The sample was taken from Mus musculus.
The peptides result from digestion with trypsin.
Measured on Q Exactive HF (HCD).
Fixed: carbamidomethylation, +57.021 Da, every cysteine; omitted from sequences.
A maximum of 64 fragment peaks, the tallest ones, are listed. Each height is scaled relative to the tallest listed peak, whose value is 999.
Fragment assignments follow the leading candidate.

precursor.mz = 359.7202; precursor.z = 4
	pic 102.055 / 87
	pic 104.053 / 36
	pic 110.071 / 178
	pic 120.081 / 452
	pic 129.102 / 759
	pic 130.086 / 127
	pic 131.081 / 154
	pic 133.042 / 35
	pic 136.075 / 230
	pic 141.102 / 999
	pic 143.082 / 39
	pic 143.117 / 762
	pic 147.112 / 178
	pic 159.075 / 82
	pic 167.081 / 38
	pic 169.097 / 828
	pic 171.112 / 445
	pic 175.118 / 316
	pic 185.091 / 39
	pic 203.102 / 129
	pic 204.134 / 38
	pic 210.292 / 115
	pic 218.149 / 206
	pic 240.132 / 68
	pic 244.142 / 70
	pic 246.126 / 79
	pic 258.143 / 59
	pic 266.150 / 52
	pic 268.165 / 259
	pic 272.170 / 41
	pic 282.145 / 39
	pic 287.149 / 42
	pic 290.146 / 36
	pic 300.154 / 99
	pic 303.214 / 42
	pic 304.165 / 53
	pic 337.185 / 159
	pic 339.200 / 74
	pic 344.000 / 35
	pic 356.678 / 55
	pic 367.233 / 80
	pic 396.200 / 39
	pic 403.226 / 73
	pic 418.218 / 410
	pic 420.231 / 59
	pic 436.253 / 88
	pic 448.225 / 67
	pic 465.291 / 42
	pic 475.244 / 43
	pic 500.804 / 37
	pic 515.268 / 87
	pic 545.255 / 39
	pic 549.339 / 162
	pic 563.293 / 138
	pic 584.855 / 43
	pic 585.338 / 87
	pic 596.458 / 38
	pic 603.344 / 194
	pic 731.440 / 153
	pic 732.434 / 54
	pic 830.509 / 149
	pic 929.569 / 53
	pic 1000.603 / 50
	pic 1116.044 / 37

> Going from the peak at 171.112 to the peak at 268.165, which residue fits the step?
Gap of 97.053 observed, consistent with residue mass 97.053 for proline (P).

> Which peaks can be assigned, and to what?
- y1 +K, 147.11
- y2 +A, 218.15
- y4 +QE, 475.24
- y5 +K, 603.34
- y6 +K, 731.44
- y7 +V, 830.51
- y8 +V, 929.57
- y8 2+, 465.29
- y9 +A, 1000.60
- y9 2+, 500.80
- y10 2+ +P, 549.34
- y11 2+ +A, 584.86
- b2 +VA, 171.11
- b3 +P, 268.17
- b4 +A, 339.20
- b5 +P, 436.25
- y1-H2O, 129.10
- y1-NH3, 130.09
- y5-H2O, 585.34
- a2, 143.12
- int. APA, 240.13
- int. PAP, 266.15
- int. APAP, 337.19
- int. PAVV, 367.23
- imm E, 102.06

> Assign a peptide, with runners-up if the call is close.
VAPAPAVVKKQEAK, probability 99%

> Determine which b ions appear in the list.
b2, b3, b4 and b5.

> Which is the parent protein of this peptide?
Large ribosomal subunit protein eL8 (Rpl7a, P12970), residues 12 to 25.

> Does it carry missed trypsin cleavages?
The peptide has 2, after K9 and K10.

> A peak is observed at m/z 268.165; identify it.
m/z 268.165, ion b3, the first 3 residues (VAP), charge 1+.